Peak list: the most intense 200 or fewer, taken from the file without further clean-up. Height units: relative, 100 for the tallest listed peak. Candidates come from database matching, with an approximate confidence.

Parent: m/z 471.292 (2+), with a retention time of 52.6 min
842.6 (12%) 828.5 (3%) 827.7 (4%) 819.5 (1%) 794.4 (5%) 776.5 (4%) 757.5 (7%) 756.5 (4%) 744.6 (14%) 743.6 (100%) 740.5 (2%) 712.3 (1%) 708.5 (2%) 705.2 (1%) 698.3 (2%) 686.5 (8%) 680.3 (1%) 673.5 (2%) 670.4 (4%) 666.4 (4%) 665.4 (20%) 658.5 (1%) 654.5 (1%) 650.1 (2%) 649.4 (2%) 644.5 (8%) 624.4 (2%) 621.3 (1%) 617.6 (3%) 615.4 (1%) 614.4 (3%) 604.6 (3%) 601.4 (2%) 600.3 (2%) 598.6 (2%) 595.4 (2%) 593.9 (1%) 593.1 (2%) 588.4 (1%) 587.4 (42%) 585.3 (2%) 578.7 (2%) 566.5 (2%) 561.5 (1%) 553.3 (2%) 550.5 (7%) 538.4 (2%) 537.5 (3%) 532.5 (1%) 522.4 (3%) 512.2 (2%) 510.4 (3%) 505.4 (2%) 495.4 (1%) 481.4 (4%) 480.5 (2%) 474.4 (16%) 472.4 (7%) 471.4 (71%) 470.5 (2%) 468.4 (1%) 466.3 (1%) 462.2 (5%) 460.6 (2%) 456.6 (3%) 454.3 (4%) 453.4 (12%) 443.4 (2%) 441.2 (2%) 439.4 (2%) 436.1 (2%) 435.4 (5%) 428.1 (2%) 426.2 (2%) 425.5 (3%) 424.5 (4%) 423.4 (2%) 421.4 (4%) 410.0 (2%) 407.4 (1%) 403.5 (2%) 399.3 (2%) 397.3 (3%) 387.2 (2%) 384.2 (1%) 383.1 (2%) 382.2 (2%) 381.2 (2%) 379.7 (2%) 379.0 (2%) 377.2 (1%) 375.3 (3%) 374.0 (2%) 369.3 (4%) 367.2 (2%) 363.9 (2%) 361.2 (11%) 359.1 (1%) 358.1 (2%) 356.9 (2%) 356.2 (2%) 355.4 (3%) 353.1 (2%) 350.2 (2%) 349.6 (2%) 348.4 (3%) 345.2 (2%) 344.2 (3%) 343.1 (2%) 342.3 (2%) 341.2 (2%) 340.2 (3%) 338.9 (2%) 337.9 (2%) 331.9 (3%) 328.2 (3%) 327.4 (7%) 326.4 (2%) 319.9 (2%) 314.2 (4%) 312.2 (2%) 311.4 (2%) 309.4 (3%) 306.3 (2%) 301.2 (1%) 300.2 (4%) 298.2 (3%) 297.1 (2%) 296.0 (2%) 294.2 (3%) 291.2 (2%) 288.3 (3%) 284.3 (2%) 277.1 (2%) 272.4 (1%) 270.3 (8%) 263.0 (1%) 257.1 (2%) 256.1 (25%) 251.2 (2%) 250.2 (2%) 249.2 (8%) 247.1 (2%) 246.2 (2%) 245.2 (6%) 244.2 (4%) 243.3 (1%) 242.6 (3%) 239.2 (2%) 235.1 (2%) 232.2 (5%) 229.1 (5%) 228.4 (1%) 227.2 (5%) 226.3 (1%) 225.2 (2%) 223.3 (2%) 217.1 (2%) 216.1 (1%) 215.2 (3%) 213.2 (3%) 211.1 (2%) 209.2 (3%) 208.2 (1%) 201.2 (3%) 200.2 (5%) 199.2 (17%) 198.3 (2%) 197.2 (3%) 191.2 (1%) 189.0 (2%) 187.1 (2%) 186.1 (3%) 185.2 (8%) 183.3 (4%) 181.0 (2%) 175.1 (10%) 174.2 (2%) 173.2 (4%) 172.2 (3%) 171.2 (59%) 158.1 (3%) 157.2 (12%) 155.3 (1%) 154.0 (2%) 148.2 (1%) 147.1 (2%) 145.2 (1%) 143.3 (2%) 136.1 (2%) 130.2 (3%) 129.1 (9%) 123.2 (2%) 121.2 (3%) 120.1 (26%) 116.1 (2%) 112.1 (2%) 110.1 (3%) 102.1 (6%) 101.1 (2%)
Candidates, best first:
#1 VVGVLIEGR	0.99
Mods: none | Formula: C42H76N12O12 | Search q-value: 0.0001 | Neutral mass: 940.569 Da
Labelled peaks: 157.2 y1-18 | 171.2 a2 | 175.1 y1 | 199.2 b2 | 232.2 y2 | 256.1 b3 | 355.4 b4 | 361.2 y3 | 474.4 y4 | 587.4 y5 | 588.4 y5 M+1 | 686.5 y6 | 743.6 y7 | 744.6 y7 M+1 | 842.6 y8

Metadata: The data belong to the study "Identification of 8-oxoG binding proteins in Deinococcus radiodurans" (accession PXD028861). Sample species: Deinococcus radiodurans R1 = ATCC 13939 = DSM 20539. The sample: strain: R1 (ATCC 13939); material: whole-cell lysate; genotype: wild type; treatment: 8-oxoG-modified RNA bait; medium: TGY; time: harvested at OD600 0.8; extract: RNA affinity pull-down eluate. Digest: trypsin. Fragmentation was carried out by HCD. Fragments were measured at unit resolution, so match them within 0.5 m/z.